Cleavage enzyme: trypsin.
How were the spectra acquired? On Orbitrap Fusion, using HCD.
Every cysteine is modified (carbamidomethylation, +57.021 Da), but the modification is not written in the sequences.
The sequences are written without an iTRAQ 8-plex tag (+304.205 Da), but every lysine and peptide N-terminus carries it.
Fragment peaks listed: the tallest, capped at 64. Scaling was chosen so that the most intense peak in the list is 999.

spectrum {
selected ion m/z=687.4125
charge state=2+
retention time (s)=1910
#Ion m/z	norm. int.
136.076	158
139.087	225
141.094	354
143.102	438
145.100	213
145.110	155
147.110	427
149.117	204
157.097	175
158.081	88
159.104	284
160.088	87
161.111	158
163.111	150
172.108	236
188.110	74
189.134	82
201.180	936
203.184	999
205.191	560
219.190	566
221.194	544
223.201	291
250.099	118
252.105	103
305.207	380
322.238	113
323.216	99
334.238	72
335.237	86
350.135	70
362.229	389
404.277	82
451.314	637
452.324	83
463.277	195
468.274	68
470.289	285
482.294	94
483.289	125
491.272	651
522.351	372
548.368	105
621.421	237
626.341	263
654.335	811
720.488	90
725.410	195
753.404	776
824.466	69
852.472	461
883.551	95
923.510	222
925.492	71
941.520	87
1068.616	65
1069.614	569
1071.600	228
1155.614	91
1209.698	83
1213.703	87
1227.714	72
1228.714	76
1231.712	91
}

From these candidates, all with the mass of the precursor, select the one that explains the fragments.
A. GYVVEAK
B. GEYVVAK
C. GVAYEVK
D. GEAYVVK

Candidate B. The b and y ions that match come to 5 for A, 11 for B, 3 for C and 5 for D.

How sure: 99%
Fragment ions: 136.08 is immonium Y; 334.24 is a1; 362.23 is b1; 451.31 is y1; 463.28 is a2; 491.27 is b2; 522.35 is y2; 621.42 is y3; 626.34 is a3; 654.34 is b3; 720.49 is y4; 725.41 is a4; 753.40 is b4; 852.47 is b5; 883.55 is y5; 923.51 is b6